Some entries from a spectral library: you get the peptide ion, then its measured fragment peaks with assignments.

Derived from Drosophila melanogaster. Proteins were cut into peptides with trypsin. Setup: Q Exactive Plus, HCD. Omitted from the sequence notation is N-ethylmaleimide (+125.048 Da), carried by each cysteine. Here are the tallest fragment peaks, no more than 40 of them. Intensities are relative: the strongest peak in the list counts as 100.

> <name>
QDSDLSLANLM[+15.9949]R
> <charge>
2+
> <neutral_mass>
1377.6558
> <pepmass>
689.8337
MZ	abundance	annotation
97.171	17
101.071	33	a1
110.072	34
112.112	22
120.081	29
129.102	41
136.076	60
175.119	35	y1
183.149	80
211.144	83
216.098	15	a2
226.082	23	b2-H2O
227.067	18	b2-NH3
244.093	43	b2
340.187	77
365.145	16
411.114	19
428.141	27	b4-H2O
429.125	57	b4-NH3
487.223	49
533.269	23
542.209	16	b5-NH3
549.283	30	y4
556.319	20	y5-CH4SO
620.320	59	y5
648.831	70
656.852	30
669.407	20	y6-CH4SO
679.818	16
680.334	26
680.830	90	parent-H2O²⁺
733.402	48	y6
752.412	17
756.436	41	y7-CH4SO
820.436	82	y7
869.526	20	y8-CH4SO
881.458	20
890.474	100
933.519	21	y8
1135.579	28	y10
Confidence: 99%

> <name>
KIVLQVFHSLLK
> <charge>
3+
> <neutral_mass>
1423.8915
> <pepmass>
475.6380
MZ	abundance	annotation
101.071	12	immonium Q
110.072	19	immonium H
120.081	48	immonium F
128.107	9
129.102	100	y1-H2O
130.087	23	y1-NH3
136.076	10
144.081	16
147.113	30	y1
162.092	16
173.129	9	internal SL-CO
175.119	10
185.165	32	internal IV-CO
197.165	18
201.123	8	internal SL
213.160	20	internal IV
242.150	10	internal LQ
260.197	9	y2
309.160	14
341.219	11	internal VLQ
385.256	7
460.314	13	y4
469.963	24	parent-NH3³⁺
477.282	9	y8-H2O²⁺
477.777	10	y8-NH3²⁺
503.259	12
526.817	10	b9²⁺
542.294	13
542.829	19	y9²⁺
582.398	8	b5
592.364	19	y10²⁺
597.372	16	y5
613.331	13
616.341	13
648.905	10	y11²⁺
744.440	25	y6
748.394	7
835.426	12
843.511	17	y7
971.569	9	y8
Confidence: 99%

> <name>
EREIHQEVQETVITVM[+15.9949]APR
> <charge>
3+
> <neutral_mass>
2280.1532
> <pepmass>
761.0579
MZ	abundance	annotation
175.119	10	y1
272.172	12	y2
397.202	18	b6²⁺
447.724	12
461.723	78	b7²⁺
490.245	14	y4
497.260	17
511.257	50	b8²⁺
528.278	12	b4
575.286	58	b9²⁺
589.313	27	y5
626.362	17	y6-CH4SO
639.808	55	b10²⁺
655.868	10
665.338	34	b5
681.327	85	b11-H2O²⁺
690.335	30	b11²⁺
690.361	45	y6
690.833	31	b11²⁺ 13C
720.361	10
729.367	13
730.860	50	b12-H2O²⁺
739.446	30	y7-CH4SO
739.867	23	b12²⁺
752.364	17
755.057	14	parent-H2O³⁺
755.387	31	parent-NH3³⁺
793.399	13	b6
796.409	14	b13²⁺
803.445	100	y7
837.925	10	b14-H2O²⁺
838.515	10	y8-CH4SO
902.514	30	y8
922.438	19	b7
939.559	12	y9-CH4SO
1003.567	26	y9
1021.505	27	b8
1022.482	38
1132.604	33	y10
1260.667	23	y11
Confidence: 99%